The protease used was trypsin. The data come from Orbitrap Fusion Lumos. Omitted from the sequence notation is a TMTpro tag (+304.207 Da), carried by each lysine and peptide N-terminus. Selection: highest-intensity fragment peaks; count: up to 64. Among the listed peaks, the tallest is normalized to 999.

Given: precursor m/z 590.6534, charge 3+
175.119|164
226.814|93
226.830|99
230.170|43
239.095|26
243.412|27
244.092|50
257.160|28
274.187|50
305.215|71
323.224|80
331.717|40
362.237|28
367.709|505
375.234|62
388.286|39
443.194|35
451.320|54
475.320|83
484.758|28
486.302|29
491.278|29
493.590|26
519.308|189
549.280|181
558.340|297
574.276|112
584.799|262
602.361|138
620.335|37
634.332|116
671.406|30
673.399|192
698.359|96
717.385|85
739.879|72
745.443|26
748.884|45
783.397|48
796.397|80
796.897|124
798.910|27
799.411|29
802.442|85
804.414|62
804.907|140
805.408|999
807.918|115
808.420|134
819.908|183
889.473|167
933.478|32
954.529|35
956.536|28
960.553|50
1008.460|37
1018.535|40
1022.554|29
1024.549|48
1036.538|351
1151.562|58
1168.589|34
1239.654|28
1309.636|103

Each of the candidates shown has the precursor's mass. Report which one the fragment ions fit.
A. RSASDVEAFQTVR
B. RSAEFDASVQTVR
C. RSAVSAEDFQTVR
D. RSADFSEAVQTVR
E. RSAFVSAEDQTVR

Final answer: D, RSADFSEAVQTVR. Matched b and y ions stand at 8 for A, 11 for B, 8 for C, 18 for D and 8 for E.

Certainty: 99%
Fragment ions: 175.119 is y1, 274.187 is y2, 375.234 is y3, 602.361 is y5, 673.399 is y6, 802.442 is y7, 889.473 is y8, 1036.538 is y9, 1151.562 is y10, 1309.636 is y12, 367.709 is b4++, 484.758 is b6++, 549.280 is b7++, 1168.589 is b8, 584.799 is b8++, 634.332 is b9++, 698.359 is b10++, 748.884 is b11++, 257.160 is y2-NH3, 1018.535 is y9-H2O, 717.385 is b4-NH3, 739.879 is b11-H2O++, 305.215 is tag ion